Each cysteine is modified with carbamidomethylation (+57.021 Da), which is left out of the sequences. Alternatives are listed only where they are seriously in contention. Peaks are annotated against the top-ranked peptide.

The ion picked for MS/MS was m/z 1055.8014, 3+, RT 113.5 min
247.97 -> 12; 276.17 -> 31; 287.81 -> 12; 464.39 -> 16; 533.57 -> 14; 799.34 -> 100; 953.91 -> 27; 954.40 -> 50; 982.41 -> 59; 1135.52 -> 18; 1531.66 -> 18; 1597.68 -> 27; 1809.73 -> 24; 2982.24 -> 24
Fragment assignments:
276.17 y2
1597.68 y14
799.34 y14 2+
953.91 y17 2+
982.41 y18 2+
Candidates:
1) GWSGNTWGGVSIGPPDPGPNGETYEDFDTR (confidence 60%)
2) none of these (confidence 40%)

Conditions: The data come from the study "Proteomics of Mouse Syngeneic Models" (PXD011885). In terms of species, the sample is from Mus musculus. Ten commonly used mouse syngeneic tumor models were characterised by proteomics, alongside genomics and transcriptomics, to compare them with human tumors for immuno-oncology model selection. Cells grown in vitro and tumors grown in immunocompetent strain-matched mice were split into membrane-enriched and soluble fractions. These runs are membrane fractions, one per model. Digest: trypsin. Run on Q Exactive, fragmented with HCD.